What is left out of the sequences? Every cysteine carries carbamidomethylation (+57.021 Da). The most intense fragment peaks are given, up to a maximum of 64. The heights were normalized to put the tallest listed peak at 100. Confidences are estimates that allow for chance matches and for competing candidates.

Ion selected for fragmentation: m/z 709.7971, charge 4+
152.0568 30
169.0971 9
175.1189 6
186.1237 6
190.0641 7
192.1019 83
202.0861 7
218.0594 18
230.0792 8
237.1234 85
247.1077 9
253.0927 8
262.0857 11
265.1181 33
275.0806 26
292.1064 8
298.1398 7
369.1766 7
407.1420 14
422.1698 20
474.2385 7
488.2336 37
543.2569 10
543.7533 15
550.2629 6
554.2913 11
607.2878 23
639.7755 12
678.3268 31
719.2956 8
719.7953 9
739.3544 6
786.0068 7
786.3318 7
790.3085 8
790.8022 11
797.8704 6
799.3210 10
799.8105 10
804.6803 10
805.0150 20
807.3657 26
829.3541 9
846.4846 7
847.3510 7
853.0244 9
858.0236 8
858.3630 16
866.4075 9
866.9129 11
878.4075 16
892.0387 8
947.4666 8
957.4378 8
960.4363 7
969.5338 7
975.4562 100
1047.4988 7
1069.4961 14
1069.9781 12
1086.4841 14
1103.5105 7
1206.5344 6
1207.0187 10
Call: YTCGGCGEGYHDTFKQPAEAGKCDK
Estimated confidence: 99%
Modifications: only the fixed ones
Taxon: Ruegeria pomeroyi
Residues the ladder does not order: Y1-T2, G4-C6, G7-Y10, D12-K15, C23-K25
Peak annotations:
PA internal 169.0971
GK internal 186.1237
CG-CO internal 190.0641
CG internal 218.0594
a2 237.1234
b2-H2O 247.1077
HD internal 253.0927
TC internal 262.0857
b2 265.1181
CGG internal 275.0806
PAE internal 298.1398
PAEA internal 369.1766
b3-H2O 407.1420
y3 422.1698
y9++ 488.2336
y10-H2O++ 543.2569
y10-NH3++ 543.7533
y4 550.2629
PAEAGK internal 554.2913
y5 607.2878
y6 678.3268
y14++ 797.8704
y22+++ 804.6803
y22+++ 13C 805.0150
y7 807.3657
y23+++ 858.0236
y23+++ 13C 858.3630
y15++ 866.4075
y15++ 13C 866.9129
y8 878.4075
y9-H2O 957.4378
y9 975.4562
y19++ 1069.4961
y10-NH3 1086.4841
y10 1103.5105
y22++ 1206.5344

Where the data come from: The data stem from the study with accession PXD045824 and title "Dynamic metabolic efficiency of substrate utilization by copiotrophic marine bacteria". The study's record names Alteromonas macleodii and Ruegeria pomeroyi DSS-3. Experimental condition: strain: DSS-3; material: cells; medium: glucose + acetate. Cleavage enzyme: trypsin. For these measurements the instrument was Orbitrap Fusion.